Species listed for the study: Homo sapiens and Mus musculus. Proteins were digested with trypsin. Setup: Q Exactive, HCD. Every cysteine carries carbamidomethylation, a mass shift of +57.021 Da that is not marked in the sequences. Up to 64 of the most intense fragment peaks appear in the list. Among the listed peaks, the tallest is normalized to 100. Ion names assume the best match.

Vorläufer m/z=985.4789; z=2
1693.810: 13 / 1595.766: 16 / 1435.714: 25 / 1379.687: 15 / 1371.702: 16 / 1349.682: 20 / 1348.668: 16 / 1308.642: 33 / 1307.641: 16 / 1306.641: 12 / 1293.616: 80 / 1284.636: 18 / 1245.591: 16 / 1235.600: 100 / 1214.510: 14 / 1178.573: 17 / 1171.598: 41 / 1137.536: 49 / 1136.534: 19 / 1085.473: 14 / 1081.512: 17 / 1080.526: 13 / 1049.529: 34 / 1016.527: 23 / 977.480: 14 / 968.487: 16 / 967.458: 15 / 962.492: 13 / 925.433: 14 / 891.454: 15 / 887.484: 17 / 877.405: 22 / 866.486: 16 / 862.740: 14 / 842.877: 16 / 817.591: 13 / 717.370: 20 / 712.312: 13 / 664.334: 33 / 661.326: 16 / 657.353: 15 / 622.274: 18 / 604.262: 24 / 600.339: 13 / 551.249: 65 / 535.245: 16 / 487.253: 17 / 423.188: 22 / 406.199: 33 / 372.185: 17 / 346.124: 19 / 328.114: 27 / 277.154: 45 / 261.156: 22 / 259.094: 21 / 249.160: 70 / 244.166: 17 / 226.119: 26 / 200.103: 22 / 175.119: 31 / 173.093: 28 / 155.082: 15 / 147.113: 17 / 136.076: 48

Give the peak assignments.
{"y1 +K": 147.11, "y3 +M[+15.9949]E": 423.19, "y5 +GA": 551.25, "y6 +L": 664.33, "y8 +NL": 891.45, "y9 +A": 962.49, "y10 +S": 1049.53, "y11 +E": 1178.57, "y12 +G": 1235.60, "y13 +I": 1348.67, "y14 +S": 1435.71, "y16 +EE": 1693.81, "b2 +YI": 277.15, "b3 +E": 406.20, "b4 +E": 535.25, "b5 +S": 622.27, "b12": 1306.64, "y5-CH4SO": 487.25, "y6-CH4SO": 600.34, "y12-CH4SO": 1171.60, "b5-H2O": 604.26, "a2": 249.16, "internal-EE": 259.09, "internal-EES-H2O": 328.11, "internal-EES": 346.12, "imm(Y)": 136.08, "b12 13C": 1307.64, "y13 13C": 1349.68}

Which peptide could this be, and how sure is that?
YIEESIGESANLLGAM[+15.9949]EK (prob. 99%)

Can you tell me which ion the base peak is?
m/z 1235.600 is y12: the last 12 residues (GESANLLGAMEK), charge 1+.

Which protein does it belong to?
Vesicular glutamate transporter 2 (SLC17A6, Q9P2U8, Homo sapiens), residues 281 to 298 (other genes whose proteins hold it: 1).